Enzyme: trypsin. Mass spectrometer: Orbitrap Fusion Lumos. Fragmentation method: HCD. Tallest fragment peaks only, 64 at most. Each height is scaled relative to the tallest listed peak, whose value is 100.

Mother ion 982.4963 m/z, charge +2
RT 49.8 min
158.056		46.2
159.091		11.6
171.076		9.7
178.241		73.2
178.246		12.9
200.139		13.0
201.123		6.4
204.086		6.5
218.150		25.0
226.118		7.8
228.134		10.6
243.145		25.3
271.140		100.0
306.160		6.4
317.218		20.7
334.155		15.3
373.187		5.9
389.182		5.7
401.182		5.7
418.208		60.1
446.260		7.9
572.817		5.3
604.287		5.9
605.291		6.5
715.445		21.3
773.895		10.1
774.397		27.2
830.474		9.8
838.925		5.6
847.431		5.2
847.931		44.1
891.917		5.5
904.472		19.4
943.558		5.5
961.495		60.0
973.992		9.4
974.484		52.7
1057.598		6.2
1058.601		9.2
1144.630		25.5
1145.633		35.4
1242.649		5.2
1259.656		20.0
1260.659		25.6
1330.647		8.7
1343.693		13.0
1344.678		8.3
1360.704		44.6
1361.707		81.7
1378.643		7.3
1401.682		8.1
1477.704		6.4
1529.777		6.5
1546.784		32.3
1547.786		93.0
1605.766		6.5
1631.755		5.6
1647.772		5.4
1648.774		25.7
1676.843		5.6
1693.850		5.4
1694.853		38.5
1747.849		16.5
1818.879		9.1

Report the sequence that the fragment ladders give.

Neutral precursor mass: 1962.978 Da, from m/z 982.4963 at charge 2+.

y ladder as read from the C-terminus, with water plus a proton (19.018) as the base:
y2 218.150: +199.132 = a gap, perhaps A + K
y3 317.218: +99.068 = V
y4 446.260: +129.042 = E
y6 715.445: +269.185 = a gap, perhaps L/I + R
y7 830.474: +115.029 = D
y8 943.558: +113.084 = L/I
y9 1057.598: +114.040 = N
y10 1144.630: +87.032 = S
y11 1259.656: +115.026 = D
y12 1360.704: +101.048 = T
y13 1546.784: +186.080 = W
y14 1693.850: +147.066 = F
The whole peptide (MH+) lies 270.14 above the last y ion, matching a gap, perhaps N + R

b series | from N-terminus | start H+ (1.007):
b1 158.056: +157.049 = N with the terminal +43.01
b2 271.140: +113.084 = L/I
b3 418.208: +147.068 = F
b4 604.287: +186.079 = W
b? 1647.772: +1043.485 = an unresolved gap
From the last b ion to the whole peptide (MH+, less water): 298.20 = an unresolved gap

From these steps alone: [Carbamyl]-NLFWTDSNLD[269.185]EV[199.132]. Any L could be I.

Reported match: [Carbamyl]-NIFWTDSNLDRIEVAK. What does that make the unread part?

269.185 = RI (calculated 269.185)
199.132 = AK (calculated 199.132)
The peptide's calculated mass is 1962.980 Da.

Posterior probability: 0.90
Peak labels:
b2	271.140
b3	418.208
b1	158.056
y12	1360.704
y10 isotope	1145.633
y13	1546.784
y11 isotope	1260.659
y10	1144.630
a2	243.145
y2	218.150
y6	715.445
y3	317.218
y11	1259.656
int(FW)	334.155
y2-H2O	200.139
imm W	159.091
int(NL)	228.134
y13 2+	773.895
y7	830.474
y4	446.260
int(FW-CO)	306.160
y2-NH3	201.123
y9	1057.598
b4	604.287
b3-NH3	401.182
y8	943.558
b13	1647.772
y14	1693.850
y10 2+	572.817
y14 2+	847.431